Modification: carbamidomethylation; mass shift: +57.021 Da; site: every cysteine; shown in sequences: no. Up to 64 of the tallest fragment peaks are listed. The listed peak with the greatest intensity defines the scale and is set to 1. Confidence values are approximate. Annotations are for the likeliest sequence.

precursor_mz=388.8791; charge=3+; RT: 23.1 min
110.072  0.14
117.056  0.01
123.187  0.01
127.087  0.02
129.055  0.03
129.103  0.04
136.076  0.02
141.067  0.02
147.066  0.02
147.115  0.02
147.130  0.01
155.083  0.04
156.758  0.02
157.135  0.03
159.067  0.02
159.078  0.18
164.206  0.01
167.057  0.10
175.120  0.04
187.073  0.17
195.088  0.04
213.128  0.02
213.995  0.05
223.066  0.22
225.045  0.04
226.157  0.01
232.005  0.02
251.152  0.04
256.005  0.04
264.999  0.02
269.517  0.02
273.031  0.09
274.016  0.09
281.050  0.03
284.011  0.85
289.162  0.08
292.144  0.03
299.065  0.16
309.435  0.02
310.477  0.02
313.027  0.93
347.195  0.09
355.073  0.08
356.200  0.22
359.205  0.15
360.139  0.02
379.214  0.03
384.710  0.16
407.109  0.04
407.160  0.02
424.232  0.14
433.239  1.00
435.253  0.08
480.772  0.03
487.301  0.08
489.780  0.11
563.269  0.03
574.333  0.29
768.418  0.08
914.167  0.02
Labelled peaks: 175.120 is y1; 359.205 is y3; 487.301 is y4; 574.333 is y5; 356.200 is y6²⁺; 768.418 is y7; 384.710 is y7²⁺; 433.239 is y8²⁺; 289.162 is y8³⁺; 489.780 is y9²⁺; 187.073 is b2; 347.195 is y6-H2O²⁺; 424.232 is y8-H2O²⁺; 480.772 is y9-H2O²⁺; 159.078 is a2; 127.087 is internal PG-CO; 155.083 is internal PG; 195.088 is internal GH; 226.157 is internal KP; 292.144 is internal PGH; 110.072 is immonium H
Candidates:
1. DALPGHSKPSR, 99%
Modified residues: none; Theoretical neutral mass: 1163.6047 Da; Precursor mass error: +9.2 ppm; Matched intensity: 48%; Cleavages seen: 8 of 10; Protein match: Lysine-rich nucleolar protein 1 (KNOP1, Q1ED39); Measured neutral mass: 1163.615 Da

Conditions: Organism(s): Homo sapiens. Tandem mass spectra were obtained by HCD.